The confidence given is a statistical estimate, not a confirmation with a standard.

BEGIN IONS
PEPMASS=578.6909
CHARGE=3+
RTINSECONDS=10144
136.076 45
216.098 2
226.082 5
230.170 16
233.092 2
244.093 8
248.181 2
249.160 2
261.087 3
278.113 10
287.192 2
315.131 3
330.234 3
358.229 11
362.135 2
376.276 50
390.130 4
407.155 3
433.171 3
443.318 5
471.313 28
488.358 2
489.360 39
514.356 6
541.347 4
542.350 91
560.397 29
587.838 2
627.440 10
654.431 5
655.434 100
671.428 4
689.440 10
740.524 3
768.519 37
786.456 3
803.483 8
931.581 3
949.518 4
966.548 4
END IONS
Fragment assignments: 376.276 -> y1, 489.360 -> y2, 560.397 -> y3, 689.440 -> y4, 803.483 -> y5, 966.548 -> y6, 287.192 -> b1, 358.229 -> b2, 471.313 -> b3, 542.350 -> b4, 655.434 -> b5, 768.519 -> b6, 931.581 -> b7, 671.428 -> y4-H2O, 786.456 -> y5-NH3, 949.518 -> y6-NH3, 330.234 -> a2, 443.318 -> a3, 514.356 -> a4, 627.440 -> a5, 740.524 -> a6, 216.098 -> internal NE-CO, 226.082 -> internal NE-H2O, 244.093 -> internal NE, 278.113 -> internal YN, 315.131 -> internal NEA, 407.155 -> internal YNE, 136.076 -> Y immonium, 230.170 -> tag ion
Ranked matches:
* (+229.16)-GALALIYNEALK(+229.16) [0.99]
PTMs: a TMT 6/10/11-plex tag on the N-terminus and a TMT 6/10/11-plex tag on K12; Chemical formula: C75[13C]8H138N16[15N]2O21; Calculated monoisotopic mass: 1733.0493 Da; Error: +0.9 ppm; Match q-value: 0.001; Order taken from the database: none

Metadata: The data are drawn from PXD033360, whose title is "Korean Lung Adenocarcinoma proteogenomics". Organism of origin: Homo sapiens. Experimental condition: material: lung tissue; clinical group: never-smoker lung adenocarcinoma without EGFR or ALK alteration; extract: tryptic peptides, high-pH reversed-phase fraction, global proteome; fraction: 23. Cleaved with trypsin. Fragment spectra were generated by HCD and measured on Q Exactive.